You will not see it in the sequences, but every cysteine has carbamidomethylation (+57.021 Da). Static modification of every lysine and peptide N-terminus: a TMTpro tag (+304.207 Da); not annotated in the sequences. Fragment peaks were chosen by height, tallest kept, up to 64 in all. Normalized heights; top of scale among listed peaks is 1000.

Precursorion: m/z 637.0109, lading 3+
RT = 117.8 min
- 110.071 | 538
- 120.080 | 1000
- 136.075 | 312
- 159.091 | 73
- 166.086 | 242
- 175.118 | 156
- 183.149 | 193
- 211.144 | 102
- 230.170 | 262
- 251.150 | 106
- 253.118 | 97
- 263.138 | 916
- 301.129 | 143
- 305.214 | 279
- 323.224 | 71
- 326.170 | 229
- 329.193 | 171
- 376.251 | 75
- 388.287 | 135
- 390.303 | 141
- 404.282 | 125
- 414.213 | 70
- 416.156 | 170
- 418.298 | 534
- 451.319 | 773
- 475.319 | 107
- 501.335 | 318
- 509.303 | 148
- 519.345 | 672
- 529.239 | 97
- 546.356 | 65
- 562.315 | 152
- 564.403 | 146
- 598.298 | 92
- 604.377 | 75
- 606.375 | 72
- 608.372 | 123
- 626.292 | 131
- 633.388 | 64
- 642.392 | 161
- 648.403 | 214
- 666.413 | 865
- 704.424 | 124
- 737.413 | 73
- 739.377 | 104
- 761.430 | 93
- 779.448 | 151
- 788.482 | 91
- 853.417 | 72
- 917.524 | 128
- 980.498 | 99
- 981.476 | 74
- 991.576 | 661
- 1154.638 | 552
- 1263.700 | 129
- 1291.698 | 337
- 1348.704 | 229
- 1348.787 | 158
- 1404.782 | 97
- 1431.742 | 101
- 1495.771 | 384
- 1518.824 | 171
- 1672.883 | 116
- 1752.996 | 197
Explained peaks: imm H (110.071), imm F (120.080), imm Y (136.075), y1 (166.086), PL-CO internal (183.149), PL internal (211.144), HL internal (251.150), y2 (263.138), YH internal (301.129), tag ion (305.214), PLD internal (326.170), a1 (390.303), YHL internal (414.213), DYH internal (416.156), b1 (418.298), b2-H2O (501.335), b2 (519.345), LDYH internal (529.239), PLDYH internal (626.292), b3-H2O (648.403), b3 (666.413), PLDYHL internal (739.377), b6 (991.576), b7 (1154.638), a8 (1263.700), b8 (1291.698), b9 (1404.782), b10 (1518.824)
Putative peptide: LTFPLDYHLNQPF - 99%
Modifications: only the fixed ones
Formula: C86[13C]7H134N18[15N]2O23
Calculated monoisotopic mass: 1908.0106 Da
Error: +0.1 ppm
Intensity explained: 64%
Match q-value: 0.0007
Specificity: one end was not made by the enzyme

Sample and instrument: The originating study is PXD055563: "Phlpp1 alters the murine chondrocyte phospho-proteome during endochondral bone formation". Sample species: Mus musculus. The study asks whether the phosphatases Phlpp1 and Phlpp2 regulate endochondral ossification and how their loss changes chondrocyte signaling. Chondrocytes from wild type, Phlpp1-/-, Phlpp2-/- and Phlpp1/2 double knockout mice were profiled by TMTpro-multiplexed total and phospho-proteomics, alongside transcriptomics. Recorded for this sample: material: chondrocytes; extract: total protein (unenriched); fraction: 03. The proteins were cleaved with trypsin. Data were collected on Orbitrap Fusion Lumos.